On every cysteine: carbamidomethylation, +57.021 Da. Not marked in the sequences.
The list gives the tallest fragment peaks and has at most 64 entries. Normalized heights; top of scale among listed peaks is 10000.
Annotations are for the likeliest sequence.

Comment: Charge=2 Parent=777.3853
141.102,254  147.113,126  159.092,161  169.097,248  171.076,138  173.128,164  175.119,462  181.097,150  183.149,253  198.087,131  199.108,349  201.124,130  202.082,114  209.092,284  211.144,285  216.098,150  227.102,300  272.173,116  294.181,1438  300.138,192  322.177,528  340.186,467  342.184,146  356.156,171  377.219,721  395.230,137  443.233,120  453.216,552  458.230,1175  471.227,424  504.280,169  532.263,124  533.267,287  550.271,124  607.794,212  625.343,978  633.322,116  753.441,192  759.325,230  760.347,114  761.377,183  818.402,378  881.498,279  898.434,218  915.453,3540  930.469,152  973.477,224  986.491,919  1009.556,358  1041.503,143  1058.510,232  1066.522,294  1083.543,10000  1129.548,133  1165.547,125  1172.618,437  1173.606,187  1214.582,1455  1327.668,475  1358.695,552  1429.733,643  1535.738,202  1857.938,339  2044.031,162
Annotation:
175.119 → y1 +R
504.280 → y4 +ETV
633.322 → y5 +E
761.377 → y6 +Q
818.402 → y7 +G
915.453 → y8 +P
458.230 → y8 2+
986.491 → y9 +A
1083.543 → y10 +P
1214.582 → y11 +M
607.794 → y11 2+
1327.668 → y12 +I
227.102 → b2 +EP
340.186 → b3 +I
471.227 → b4 +M
898.434 → y8-NH3
1066.522 → y10-NH3
533.267 → y10-H2O 2+
209.092 → b2-H2O
322.177 → b3-H2O
453.216 → b4-H2O
550.271 → b5-H2O
199.108 → a2
443.233 → a4
141.102 → internal-PA-CO
169.097 → internal-PA
173.128 → internal-TV-CO
183.149 → internal-PI-CO
201.124 → internal-TV
211.144 → internal-PI
300.138 → internal-MPA
342.184 → internal-PIM
Rank 1: EPIMPAPGQEETVR (confidence 99%)
Chemical formula: C66H108N18O23S | Calculated mass: 1552.7555 Da | Precursor error: +0.3 ppm | Backbone bonds with an ion: 10 of 13 | Source protein: Lipoma-preferred partner (LPP, Q93052) | Location: 541-554 | Precursor neutral mass: 1552.756 Da

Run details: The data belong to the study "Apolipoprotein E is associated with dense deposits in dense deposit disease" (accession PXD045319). Biological source: Homo sapiens. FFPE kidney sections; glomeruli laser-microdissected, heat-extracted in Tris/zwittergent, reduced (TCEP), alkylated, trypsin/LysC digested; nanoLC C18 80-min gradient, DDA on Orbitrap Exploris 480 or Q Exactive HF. Recorded for this sample: material: laser-microdissected glomeruli (FFPE kidney biopsy); clinical group: dense deposit disease. Enzyme: trypsin.